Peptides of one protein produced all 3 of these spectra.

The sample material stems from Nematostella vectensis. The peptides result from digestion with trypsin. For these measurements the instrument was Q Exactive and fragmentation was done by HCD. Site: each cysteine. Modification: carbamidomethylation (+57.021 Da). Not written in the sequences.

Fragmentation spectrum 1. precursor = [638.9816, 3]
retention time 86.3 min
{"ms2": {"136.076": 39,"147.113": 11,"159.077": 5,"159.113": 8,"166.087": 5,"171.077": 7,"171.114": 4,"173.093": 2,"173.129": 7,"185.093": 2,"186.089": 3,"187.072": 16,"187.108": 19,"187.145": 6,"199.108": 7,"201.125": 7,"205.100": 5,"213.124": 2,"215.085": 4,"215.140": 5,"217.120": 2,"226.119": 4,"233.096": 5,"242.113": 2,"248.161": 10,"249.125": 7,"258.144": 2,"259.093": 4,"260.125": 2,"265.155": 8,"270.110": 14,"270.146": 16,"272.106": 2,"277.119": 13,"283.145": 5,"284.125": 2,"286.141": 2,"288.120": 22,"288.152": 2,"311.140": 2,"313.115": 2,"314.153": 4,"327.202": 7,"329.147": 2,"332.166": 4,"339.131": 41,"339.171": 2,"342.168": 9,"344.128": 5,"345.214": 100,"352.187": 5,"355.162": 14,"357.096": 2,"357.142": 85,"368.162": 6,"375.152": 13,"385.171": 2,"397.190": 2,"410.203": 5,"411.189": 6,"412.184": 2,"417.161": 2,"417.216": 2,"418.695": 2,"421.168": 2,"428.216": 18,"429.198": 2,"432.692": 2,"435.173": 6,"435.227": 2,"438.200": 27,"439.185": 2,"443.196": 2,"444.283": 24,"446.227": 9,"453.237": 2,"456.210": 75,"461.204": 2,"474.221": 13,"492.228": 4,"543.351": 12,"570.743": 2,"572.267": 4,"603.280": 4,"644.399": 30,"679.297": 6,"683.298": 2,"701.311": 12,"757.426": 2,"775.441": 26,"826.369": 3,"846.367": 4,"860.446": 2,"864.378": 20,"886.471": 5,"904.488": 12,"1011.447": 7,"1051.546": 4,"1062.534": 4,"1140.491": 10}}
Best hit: ANKEEEYFEMTVVPTK
Confidence: 99%
Explained peaks: imm. Y at 136.08 | y1 at 147.11 | b2 at 186.09 | y2 at 248.16 | int MTV-18 at 314.15 | y3-18 at 327.20 | int MTV at 332.17 | y3 at 345.21 | b7^2 at 432.69 | y4 at 444.28 | y5 at 543.35 | b9^2 at 570.74 | b5 at 572.27 | y6 at 644.40 | b6-18 at 683.30 | b6 at 701.31 | y7-18 at 757.43 | y7 at 775.44 | b7-18 at 846.37 | b7 at 864.38 | y8-18 at 886.47 | y8 at 904.49 | b8 at 1011.45 | y9 at 1051.55 | b9 at 1140.49

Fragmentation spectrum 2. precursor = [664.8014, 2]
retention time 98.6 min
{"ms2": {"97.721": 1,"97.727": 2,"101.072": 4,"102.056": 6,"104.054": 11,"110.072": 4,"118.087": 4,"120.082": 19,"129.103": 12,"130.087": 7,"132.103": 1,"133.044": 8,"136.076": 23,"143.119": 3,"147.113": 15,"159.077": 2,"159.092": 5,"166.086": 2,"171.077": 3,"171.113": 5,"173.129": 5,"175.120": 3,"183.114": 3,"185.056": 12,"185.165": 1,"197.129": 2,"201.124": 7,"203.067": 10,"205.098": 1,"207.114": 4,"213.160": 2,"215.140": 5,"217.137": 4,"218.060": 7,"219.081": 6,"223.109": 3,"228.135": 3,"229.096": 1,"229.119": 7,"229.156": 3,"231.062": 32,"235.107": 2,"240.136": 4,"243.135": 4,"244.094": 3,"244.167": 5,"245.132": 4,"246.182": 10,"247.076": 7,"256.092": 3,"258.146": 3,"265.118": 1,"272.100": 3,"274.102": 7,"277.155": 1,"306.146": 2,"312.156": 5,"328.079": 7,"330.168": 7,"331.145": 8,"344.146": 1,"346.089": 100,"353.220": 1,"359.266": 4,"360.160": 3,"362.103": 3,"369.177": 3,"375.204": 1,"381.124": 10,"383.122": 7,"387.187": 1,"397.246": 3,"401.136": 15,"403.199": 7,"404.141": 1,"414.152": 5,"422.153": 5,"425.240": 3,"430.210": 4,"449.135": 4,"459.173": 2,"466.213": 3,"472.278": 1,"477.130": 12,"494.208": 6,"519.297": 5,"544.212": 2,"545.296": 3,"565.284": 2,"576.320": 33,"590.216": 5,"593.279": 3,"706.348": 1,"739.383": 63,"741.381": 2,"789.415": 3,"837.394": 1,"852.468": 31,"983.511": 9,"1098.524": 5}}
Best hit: DDDMLYGCIVK
Confidence: 99%
Explained peaks: imm. M at 104.05 | y1-18 at 129.10 | y1-17 at 130.09 | imm. C(cam) at 133.04 | imm. Y at 136.08 | y1 at 147.11 | int IV-28 at 185.17 | a2 at 203.07 | int IV at 213.16 | int ML-28 at 217.14 | int GC at 218.06 | int DM-28 at 219.08 | y2-17 at 229.16 | b2 at 231.06 | int ML at 245.13 | y2 at 246.18 | int DM at 247.08 | int LY at 277.16 | b3-18 at 328.08 | int GCI at 331.15 | b3 at 346.09 | y3 at 359.27 | int DML at 360.16 | int DDM at 362.10 | int YGC at 381.12 | int GCIV at 430.21 | a4 at 449.14 | b4 at 477.13 | int LYGC at 494.21 | y4 at 519.30 | y5 at 576.32 | b5 at 590.22 | y6 at 739.38 | y7 at 852.47 | y8 at 983.51

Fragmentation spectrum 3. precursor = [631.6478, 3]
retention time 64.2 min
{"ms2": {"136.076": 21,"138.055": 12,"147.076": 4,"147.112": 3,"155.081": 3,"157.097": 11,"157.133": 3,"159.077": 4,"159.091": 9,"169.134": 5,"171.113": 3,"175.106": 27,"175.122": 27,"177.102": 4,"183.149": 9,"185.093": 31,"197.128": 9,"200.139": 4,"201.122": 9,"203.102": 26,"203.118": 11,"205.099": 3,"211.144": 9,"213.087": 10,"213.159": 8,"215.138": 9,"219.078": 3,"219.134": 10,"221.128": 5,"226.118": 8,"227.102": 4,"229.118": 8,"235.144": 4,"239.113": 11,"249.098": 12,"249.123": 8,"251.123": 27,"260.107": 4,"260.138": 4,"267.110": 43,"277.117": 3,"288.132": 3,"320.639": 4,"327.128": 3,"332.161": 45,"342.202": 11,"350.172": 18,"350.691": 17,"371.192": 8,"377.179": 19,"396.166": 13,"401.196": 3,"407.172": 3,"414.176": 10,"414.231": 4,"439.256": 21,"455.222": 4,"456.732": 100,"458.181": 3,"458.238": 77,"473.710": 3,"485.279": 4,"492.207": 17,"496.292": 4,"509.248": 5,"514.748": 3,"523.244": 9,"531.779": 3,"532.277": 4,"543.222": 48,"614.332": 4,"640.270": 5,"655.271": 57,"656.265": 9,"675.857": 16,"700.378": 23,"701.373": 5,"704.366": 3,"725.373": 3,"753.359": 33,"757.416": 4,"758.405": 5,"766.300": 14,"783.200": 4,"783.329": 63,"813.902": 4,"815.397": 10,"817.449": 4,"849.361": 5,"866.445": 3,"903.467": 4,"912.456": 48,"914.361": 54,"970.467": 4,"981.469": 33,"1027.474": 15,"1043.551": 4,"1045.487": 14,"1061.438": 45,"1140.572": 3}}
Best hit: HEFEPLLDPDNKPGER
Confidence: 99%
Explained peaks: int PG at 155.08 | y1 at 175.12 | int PL-28 at 183.15 | int DP-28 at 185.09 | int LD-28 at 201.12 | int PL at 211.14 | int DP at 213.09 | int EP at 227.10 | int LD at 229.12 | a2 at 239.11 | b2-18 at 249.10 | int EF-28 at 249.12 | b2 at 267.11 | int EF at 277.12 | b5^2 at 320.64 | int LLD at 342.20 | y6^2 at 350.69 | b6^2 at 377.18 | b3-18 at 396.17 | b3 at 414.18 | int PLLD at 439.26 | y8^2 at 456.73 | y4 at 458.24 | b4 at 543.22 | b5 at 640.27 | y12^2 at 675.86 | y6 at 700.38 | b6 at 753.36 | y14^2 at 813.90 | y7 at 815.40 | b7 at 866.45 | y8 at 912.46 | b8 at 981.47 | y9 at 1027.47 | y10 at 1140.57

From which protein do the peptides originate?
UspA domain-containing protein (NEMVEDRAFT_v1g242155, A7S1B4).

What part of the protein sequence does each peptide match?
DDDMLYGCIVK (29-39), ANKEEEYFEMTVVPTK (71-86), HEFEPLLDPDNKPGER (89-104).

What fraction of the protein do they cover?
Out of 157 residues, 43; that is 27%.